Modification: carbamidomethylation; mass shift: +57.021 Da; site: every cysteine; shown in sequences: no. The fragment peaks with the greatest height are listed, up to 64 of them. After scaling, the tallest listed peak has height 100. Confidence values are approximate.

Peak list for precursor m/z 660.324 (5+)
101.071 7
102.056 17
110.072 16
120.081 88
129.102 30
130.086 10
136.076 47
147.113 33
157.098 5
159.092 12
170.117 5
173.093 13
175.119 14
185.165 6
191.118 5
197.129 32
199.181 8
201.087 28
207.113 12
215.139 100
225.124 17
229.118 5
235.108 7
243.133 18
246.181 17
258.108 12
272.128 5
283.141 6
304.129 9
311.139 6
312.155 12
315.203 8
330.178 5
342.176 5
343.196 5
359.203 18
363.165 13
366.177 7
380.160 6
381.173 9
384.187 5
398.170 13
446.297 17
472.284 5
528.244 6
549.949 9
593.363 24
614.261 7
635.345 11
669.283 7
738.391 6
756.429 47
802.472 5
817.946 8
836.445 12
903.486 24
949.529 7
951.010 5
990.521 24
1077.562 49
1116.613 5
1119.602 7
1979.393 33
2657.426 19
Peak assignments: [(175.12, "y1 +R"), (359.20, "y3 +PS"), (472.28, "y4 +I"), (635.35, "y5 +Y"), (817.95, "y14++"), (951.01, "y16++ +EH"), (229.12, "b2 +LD"), (366.18, "b3 +H"), (669.28, "b6 +STD"), (342.18, "y3-NH3"), (102.06, "imm. E"), (110.07, "imm. H"), (120.08, "imm. F"), (136.08, "imm. Y")]
Call: LDHSTDYFAEAFEHNGRPYSLLVYIPSR
Reliability: probable
Molecular formula: C151H217N39O45
Matched intensity: 24%
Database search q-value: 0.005
Precursor neutral mass: 3296.584 Da
Order not fixed by the main ion series: L1-D2, S4-D6, Y7-F12, E13-H14, N15-V23, P26-S27
Likely interfering peptide: ELSSFYFSIVK (2+), giving y1 147.11, b2 243.13, y2 246.18, y4 446.30, y5 593.36, y6 756.43, y9 1077.56

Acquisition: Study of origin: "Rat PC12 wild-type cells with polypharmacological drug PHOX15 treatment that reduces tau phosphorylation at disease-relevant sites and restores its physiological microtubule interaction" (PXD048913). Sample from Rattus norvegicus. Protein cleavage by trypsin. The instrument used was Q Exactive.